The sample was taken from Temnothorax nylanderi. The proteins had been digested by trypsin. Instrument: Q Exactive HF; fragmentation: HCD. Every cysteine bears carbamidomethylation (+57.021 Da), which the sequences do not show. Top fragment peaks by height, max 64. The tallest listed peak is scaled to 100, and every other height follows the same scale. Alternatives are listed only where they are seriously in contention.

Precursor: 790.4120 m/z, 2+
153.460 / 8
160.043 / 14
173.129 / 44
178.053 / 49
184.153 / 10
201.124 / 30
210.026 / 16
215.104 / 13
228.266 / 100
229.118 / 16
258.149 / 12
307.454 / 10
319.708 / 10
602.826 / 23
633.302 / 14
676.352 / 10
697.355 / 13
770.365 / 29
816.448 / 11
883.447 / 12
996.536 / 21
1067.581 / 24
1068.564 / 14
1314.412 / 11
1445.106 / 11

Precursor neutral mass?
Applying (m/z − 1.00728) × 2 yields 1578.809 Da.

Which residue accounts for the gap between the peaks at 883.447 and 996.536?
Here the gap is 113.089, a match for leucine or isoleucine (L/I) with its residue mass of 113.084.

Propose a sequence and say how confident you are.
DLFHALIHLDEEK
Probability: 99%

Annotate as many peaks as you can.
201.124: a2
229.118: b2
258.149: y2-H2O
602.826: y10(2+)
633.302: y5
676.352: y11(2+)
697.355: b6
770.365: y6
883.447: y7
996.536: y8
1067.581: y9